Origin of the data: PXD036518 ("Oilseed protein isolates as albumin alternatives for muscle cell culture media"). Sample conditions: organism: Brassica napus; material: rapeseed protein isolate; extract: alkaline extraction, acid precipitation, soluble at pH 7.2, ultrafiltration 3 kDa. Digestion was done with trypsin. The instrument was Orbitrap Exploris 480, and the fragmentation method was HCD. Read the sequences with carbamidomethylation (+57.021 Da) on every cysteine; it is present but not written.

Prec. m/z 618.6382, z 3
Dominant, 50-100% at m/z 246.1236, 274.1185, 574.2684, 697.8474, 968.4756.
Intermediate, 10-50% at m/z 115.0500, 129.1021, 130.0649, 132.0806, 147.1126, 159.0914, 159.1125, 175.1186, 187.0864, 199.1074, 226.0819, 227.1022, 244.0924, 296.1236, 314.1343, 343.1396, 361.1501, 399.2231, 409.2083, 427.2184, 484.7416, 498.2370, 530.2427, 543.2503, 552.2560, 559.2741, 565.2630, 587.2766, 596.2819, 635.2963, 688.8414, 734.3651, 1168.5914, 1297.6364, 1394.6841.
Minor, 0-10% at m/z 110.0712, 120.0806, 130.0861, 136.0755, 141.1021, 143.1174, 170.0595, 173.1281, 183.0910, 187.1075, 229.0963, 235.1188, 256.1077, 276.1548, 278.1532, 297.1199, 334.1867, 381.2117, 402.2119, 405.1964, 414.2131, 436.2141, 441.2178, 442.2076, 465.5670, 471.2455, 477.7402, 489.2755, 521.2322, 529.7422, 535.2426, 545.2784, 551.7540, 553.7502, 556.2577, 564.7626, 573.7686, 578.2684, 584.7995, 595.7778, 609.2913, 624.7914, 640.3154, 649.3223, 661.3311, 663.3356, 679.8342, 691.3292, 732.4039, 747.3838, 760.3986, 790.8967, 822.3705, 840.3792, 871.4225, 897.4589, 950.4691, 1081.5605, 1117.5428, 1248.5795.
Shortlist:
#1 SWSVPESLPHVHGYMK (prob. 0.99)
Precursor mass error: -0.1 ppm
Matched intensity: 59%
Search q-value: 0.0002
Measured neutral mass: 1852.893 Da
Peak labels: {"147.1126": "y1", "278.1532": "y2", "441.2178": "y3", "498.2370": "y4", "635.2963": "y5", "734.3651": "y6", "871.4225": "y7", "436.2141": "y7++", "968.4756": "y8", "484.7416": "y8++", "1081.5605": "y9", "1168.5914": "y10", "584.7995": "y10++", "1297.6364": "y11", "649.3223": "y11++", "1394.6841": "y12", "697.8474": "y12++", "747.3838": "y13++", "790.8967": "y14++", "274.1185": "b2", "361.1501": "b3", "129.1021": "y1-H2O", "130.0861": "y1-NH3", "640.3154": "y11-H2O++", "688.8414": "y12-H2O++", "256.1077": "b2-H2O", "343.1396": "b3-H2O", "442.2076": "b4-H2O", "246.1236": "a2", "159.1125": "int SV-CO", "187.1075": "int SV", "199.1074": "int PE-CO", "227.1022": "int PE", "235.1188": "int PH", "296.1236": "int PES-H2O", "314.1343": "int PES", "334.1867": "int PHV", "427.2184": "int PESL", "471.2455": "int PHVH", "661.3311": "int PESLPH", "691.3292": "int PHVHGY", "110.0712": "imm H", "136.0755": "imm Y", "159.0914": "imm W"}